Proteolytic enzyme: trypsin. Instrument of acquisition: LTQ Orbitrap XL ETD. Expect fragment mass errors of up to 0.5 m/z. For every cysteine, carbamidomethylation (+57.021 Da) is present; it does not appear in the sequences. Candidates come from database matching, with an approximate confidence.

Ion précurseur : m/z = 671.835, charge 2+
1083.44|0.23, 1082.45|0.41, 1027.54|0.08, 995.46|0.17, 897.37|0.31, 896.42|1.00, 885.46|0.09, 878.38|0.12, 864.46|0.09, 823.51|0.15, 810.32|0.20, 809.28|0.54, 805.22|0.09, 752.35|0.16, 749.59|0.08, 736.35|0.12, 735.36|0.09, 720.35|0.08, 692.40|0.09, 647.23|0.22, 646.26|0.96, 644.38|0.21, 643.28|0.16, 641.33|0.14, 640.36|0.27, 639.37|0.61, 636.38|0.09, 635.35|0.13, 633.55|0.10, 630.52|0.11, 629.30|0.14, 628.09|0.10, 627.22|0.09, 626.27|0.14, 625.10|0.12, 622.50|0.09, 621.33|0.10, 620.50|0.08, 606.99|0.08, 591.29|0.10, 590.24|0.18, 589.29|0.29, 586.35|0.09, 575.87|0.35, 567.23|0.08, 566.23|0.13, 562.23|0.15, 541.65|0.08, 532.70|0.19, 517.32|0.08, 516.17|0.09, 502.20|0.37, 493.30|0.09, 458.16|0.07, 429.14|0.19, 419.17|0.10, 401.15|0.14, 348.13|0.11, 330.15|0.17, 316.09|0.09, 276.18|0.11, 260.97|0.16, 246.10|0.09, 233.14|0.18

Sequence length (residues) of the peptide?
It has 12 residues.

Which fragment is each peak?
- 233.14: a2
- 260.97: b2
- 276.18: y2
- 330.15: b3-H2O
- 348.13: b3
- 419.17: a4
- 429.14: b4-H2O
- 502.20: y4
- 516.17: b5-H2O
- 541.65: y10++
- 589.29: y5
- 646.26: y6
- 647.23: y6 isotope
- 736.35: b7-H2O
- 809.28: y7
- 810.32: y7 isotope
- 878.38: y8-H2O
- 896.42: y8
- 897.37: y8 isotope
- 995.46: y9
- 1082.45: y10
- 1083.44: y10 isotope

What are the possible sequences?
FLSVSYGSPETR [almost certain]

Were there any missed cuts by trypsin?
None.

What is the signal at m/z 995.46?
You are looking at y9 at m/z 995.46, which corresponds to the last 9 residues (VSYGSPETR), charge 1+.